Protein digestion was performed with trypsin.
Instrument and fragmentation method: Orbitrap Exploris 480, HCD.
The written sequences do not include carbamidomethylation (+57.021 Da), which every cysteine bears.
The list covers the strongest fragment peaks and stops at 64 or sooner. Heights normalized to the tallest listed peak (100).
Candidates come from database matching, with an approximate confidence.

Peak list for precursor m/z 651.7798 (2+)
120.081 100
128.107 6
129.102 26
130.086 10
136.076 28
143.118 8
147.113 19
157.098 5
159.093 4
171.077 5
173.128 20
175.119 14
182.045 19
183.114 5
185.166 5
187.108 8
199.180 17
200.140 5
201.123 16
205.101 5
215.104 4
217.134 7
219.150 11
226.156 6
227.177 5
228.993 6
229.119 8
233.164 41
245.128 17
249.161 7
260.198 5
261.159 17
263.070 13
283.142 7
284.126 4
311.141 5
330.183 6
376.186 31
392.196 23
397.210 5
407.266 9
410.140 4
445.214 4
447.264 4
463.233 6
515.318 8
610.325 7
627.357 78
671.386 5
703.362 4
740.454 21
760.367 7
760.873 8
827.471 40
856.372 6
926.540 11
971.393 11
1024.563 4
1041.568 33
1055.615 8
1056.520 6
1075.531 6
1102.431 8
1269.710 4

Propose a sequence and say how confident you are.
VTMDDFMNAMK
Probability: 98%
Not ruled out: none

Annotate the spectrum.
* 120.081 = imm(F)
* 129.102 = y1-H2O
* 173.128 = a2
* 147.113 = y1
* 201.123 = b2
* 971.393 = y8
* 130.086 = y1-NH3
* 1102.431 = y9
* 856.372 = y7
* 463.233 = y4
* 183.114 = b2-H2O

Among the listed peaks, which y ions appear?
y1, y4, y7, y8 and y9.

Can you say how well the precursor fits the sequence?
That is an error of -0.3 ppm, since the calculated m/z is 651.7800.

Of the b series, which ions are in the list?
b2.